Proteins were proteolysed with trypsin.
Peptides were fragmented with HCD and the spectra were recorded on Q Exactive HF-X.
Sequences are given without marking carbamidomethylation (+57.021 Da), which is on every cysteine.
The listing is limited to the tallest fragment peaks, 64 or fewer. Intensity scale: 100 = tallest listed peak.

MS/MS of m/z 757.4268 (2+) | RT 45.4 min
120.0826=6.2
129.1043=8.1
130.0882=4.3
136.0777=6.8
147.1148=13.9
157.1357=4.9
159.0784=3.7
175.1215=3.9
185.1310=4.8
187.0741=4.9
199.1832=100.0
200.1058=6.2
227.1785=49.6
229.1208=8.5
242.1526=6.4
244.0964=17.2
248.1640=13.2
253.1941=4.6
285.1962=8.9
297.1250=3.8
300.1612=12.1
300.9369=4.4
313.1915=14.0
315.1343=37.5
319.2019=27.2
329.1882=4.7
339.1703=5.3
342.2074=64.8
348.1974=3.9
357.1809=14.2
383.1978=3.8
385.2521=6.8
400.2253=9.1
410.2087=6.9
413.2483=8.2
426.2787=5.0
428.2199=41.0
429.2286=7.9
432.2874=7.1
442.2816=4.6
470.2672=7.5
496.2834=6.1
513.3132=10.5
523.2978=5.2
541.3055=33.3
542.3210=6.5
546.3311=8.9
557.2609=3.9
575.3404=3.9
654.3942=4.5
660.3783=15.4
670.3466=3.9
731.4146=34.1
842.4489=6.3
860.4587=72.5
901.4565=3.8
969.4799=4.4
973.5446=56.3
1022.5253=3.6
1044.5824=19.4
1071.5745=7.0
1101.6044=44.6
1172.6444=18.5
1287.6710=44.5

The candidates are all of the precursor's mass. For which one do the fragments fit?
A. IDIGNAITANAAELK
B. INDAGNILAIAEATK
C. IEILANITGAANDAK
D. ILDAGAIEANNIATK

Choose D, ILDAGAIEANNIATK. The number of matched b and y ions is 4 for A, 3 for B, 3 for C and 18 for D.

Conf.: 99%
Assigned peaks: 147.1148 y1 | 248.1640 y2 | 319.2019 y3 | 432.2874 y4 | 546.3311 y5 | 660.3783 y6 | 731.4146 y7 | 860.4587 y8 | 973.5446 y9 | 1044.5824 y10 | 1101.6044 y11 | 1172.6444 y12 | 1287.6710 y13 | 227.1785 b2 | 342.2074 b3 | 413.2483 b4 | 470.2672 b5 | 541.3055 b6 | 654.3942 b7 | 129.1043 y1-H2O | 130.0882 y1-NH3 | 842.4489 y8-H2O | 523.2978 b6-H2O | 199.1832 a2 | 385.2521 a4 | 513.3132 a6 | 157.1357 internal AI-CO | 159.0784 internal DA-CO | 185.1310 internal AI | 187.0741 internal DA | 200.1058 internal AGA | 229.1208 internal LD | 242.1526 internal GAI | 244.0964 internal DAG | 297.1250 internal EAN-H2O | 300.1612 internal LDA | 313.1915 internal AGAI | 315.1343 internal EAN | 357.1809 internal LDAG | 400.2253 internal NIAT | 428.2199 internal IEAN